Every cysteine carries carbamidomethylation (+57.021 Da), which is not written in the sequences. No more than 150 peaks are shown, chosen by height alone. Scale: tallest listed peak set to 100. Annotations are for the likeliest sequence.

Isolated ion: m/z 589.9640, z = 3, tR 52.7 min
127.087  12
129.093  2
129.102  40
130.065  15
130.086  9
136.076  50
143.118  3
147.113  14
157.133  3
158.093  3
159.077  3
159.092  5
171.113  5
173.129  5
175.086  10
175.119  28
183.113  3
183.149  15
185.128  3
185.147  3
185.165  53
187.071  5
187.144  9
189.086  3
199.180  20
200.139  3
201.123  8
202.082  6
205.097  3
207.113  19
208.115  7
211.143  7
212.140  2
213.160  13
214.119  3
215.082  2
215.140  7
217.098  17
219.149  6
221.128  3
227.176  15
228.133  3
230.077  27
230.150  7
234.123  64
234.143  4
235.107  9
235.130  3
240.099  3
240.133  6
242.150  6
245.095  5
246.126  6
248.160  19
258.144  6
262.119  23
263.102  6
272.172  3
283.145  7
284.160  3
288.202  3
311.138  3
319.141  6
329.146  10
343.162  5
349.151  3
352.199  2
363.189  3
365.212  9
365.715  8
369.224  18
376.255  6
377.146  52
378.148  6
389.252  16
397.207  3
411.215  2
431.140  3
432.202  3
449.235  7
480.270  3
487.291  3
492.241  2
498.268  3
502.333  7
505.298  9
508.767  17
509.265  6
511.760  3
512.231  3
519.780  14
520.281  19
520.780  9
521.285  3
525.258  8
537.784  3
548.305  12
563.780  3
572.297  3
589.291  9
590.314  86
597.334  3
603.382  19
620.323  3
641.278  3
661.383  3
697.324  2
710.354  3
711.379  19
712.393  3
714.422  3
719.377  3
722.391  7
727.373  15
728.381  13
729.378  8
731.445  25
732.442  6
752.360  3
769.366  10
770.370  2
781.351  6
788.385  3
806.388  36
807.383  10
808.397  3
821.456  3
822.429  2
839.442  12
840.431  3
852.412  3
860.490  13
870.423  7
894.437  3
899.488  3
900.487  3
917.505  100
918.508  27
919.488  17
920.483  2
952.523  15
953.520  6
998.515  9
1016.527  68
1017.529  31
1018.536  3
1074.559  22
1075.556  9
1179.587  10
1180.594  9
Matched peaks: 147.113: y1 +K | 248.160: y2 +T | 376.255: y3 +K | 505.298: y4 +E | 620.323: y5 +D | 806.388: y7 +GE | 1016.527: y9 +PL | 508.767: y9++ | 1179.587: y10 +Y | 213.160: b2 +IV | 752.360: b6 | 129.102: y1-H2O | 130.086: y1-NH3 | 230.150: y2-H2O | 487.291: y4-H2O | 788.385: y7-H2O | 998.515: y9-H2O | 769.366: y13-H2O++ | 185.165: a2 | 329.146: int VND | 377.146: int NDF | 397.207: int PLGE | 431.140: int GEDE | 512.231: int PLGED | 641.278: int PLGEDE | 136.076: imm. Y | 378.148: int NDF isotope | 509.265: y9++ isotope | 1017.529: y9 isotope | 1018.536: y9 2nd isotope | 1180.594: y10 isotope
Rank 1: IVNDFYPLGEDEKTK (0.99)
Error: -1.4 ppm
Intensity explained: 31%
Species: Dreissena polymorpha
Observed mass: 1766.870 Da
Order taken from the database: I1-V2, N3-F5, P7-L8, G9-E10

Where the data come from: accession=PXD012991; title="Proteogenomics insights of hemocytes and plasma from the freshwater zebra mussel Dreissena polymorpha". Species of origin: Dreissena polymorpha. Proteins were proteolysed with trypsin. Data were collected on Q Exactive.